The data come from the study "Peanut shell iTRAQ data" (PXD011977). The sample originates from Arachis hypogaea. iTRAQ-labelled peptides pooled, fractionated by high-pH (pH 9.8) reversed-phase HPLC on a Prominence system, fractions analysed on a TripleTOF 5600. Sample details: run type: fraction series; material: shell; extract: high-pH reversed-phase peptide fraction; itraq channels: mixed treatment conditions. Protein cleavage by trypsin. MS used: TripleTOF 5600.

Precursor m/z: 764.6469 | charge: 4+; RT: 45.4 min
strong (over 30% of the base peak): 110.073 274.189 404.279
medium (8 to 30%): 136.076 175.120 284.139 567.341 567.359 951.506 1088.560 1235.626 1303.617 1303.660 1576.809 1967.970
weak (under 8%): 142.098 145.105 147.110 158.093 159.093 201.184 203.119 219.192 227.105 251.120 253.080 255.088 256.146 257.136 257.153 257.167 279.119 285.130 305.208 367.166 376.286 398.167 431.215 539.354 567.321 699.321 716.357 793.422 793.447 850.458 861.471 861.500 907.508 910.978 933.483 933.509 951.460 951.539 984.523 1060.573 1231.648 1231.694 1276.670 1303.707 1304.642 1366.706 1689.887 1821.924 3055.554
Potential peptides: {"(+304.21)-VYPEGTHFMIPWFERPVIYDVR": "99%"}
Molecular formula: C139[13C]7H211N34[15N]O35S | Precursor error: -4.8 ppm | Share of listed intensity explained: 64% | Cleavages seen: 12 of 21 | Observed mass: 3054.558 Da
Interpreted peaks: H immonium at 110.073; Y immonium at 136.076; y1-NH3 at 158.093; W immonium at 159.093; y1 at 175.120; int PW-CO at 256.146; y2 at 274.189; int PW at 284.139; a1 at 376.286; b1 at 404.279; a2 at 539.354; b2 at 567.341; b4 at 793.447; b5 at 850.458; y7 at 861.471; y14++ at 910.978; b6-H2O at 933.509; b6 at 951.506; y15++ at 984.523; a7 at 1060.573; b7 at 1088.560; b8 at 1235.626; y10-NH3 at 1276.670; b11 at 1576.809; y13 at 1689.887; prec at 3055.554